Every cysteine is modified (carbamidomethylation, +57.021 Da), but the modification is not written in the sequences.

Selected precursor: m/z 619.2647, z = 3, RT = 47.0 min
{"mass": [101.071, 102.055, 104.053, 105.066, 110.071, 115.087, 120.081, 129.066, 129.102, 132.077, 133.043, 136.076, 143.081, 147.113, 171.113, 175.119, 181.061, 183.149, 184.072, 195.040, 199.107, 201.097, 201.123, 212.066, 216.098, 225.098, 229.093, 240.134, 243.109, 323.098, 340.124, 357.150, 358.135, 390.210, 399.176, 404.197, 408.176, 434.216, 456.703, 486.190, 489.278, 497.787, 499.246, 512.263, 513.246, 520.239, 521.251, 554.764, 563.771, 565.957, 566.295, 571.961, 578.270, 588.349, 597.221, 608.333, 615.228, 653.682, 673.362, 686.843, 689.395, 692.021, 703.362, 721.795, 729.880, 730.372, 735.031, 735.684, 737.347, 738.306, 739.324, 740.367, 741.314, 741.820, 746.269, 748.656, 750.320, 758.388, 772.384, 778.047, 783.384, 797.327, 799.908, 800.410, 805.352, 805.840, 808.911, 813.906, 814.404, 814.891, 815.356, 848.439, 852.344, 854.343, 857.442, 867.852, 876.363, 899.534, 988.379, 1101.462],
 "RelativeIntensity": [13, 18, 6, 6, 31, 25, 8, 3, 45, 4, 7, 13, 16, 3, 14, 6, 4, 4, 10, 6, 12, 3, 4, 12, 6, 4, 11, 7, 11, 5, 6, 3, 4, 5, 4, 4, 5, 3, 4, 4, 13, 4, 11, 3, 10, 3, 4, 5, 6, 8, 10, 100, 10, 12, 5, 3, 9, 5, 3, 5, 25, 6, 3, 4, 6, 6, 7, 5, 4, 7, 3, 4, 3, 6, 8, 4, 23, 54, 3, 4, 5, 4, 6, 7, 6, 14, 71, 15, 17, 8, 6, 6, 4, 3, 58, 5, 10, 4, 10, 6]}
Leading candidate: NNQGGFHLNQMEQDHS (prob. 99%)
Modified residues: none | Precursor mass error: +1.0 ppm | Matched intensity: 19% | Bond coverage: 7 of 15 | Observed mass: 1854.772 Da
Ions assigned: imm(H) (110.071), y13 2+ (750.320), imm(E) (102.055), y14-NH3 2+ (805.840), imm(Q) (101.071), b2-NH3 (212.066), y2 (243.109), b2 (229.093), y8 (988.379), imm(F) (120.081), y9 (1101.462), imm(M) (104.053), b13-NH3 2+ 13C (741.820), b3-NH3 (340.124), y5-H2O (597.221), y4 (486.190), y3 (358.135), y2-H2O (225.098), b13-NH3 2+ (741.314), b3 (357.150), a2 (201.097)
Probable co-eluting peptide: AAPTGNERCPLTVVQSR (3+, m/z 619.32): b2 (143.081), y1 (175.119), b3 (240.134), y3 (390.210), y4 (489.278), y5 (588.349), y6 (689.395), y8 (899.534)

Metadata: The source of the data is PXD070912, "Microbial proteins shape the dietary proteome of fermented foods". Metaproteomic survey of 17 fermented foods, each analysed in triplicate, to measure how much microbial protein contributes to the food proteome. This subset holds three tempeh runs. Sample details: material: tempeh; extract: SDS lysate, S-Trap tryptic peptides. Digestion of the proteins employed trypsin. Instrument and fragmentation method: Orbitrap Exploris 480, HCD.